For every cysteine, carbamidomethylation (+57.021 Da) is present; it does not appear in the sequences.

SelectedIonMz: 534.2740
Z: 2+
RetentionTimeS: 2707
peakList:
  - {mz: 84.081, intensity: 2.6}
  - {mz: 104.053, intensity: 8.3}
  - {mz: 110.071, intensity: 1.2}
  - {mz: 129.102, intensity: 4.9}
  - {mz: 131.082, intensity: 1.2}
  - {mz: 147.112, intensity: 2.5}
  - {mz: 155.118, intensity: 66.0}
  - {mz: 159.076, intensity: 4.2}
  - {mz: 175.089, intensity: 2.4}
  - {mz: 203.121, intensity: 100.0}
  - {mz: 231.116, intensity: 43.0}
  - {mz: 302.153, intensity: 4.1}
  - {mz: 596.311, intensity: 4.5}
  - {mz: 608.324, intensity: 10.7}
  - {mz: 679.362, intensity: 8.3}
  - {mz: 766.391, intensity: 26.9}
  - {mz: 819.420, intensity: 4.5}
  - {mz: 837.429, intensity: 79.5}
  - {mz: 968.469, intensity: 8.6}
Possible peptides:
#1 VMASASSSSLK: secure, 99%
Chemical formula: C43H78N12O17S; Calculated monoisotopic mass: 1066.5329 Da; Error: +0.5 ppm; Backbone bonds with an ion: 6 of 10; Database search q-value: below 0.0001; Source protein: Betaine aldehyde dehydrogenase (betB, Q88CW7); Species: Pseudomonas putida; Residues the ladder does not order: S6-L10
Peak annotations: y1 147.112, y6 608.324, y7 679.362, y8 766.391, y9 837.429, y10 968.469, b2 231.116, b3 302.153, y1-H2O 129.102, y9-H2O 819.420, a2 203.121, int AS-CO 131.082, int AS 159.076, immonium K-NH3 84.081, immonium M 104.053

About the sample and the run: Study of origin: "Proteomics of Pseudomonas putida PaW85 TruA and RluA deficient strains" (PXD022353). Derived from Pseudomonas putida KT2440. Recorded for this sample: strain: PaW85 (KT2440 isogenic); material: whole cells; genotype: truA deletion; medium: M9 glucose + casamino acids; time: mid-log phase. Digestion enzyme: trypsin. MS instrument: LTQ Orbitrap XL.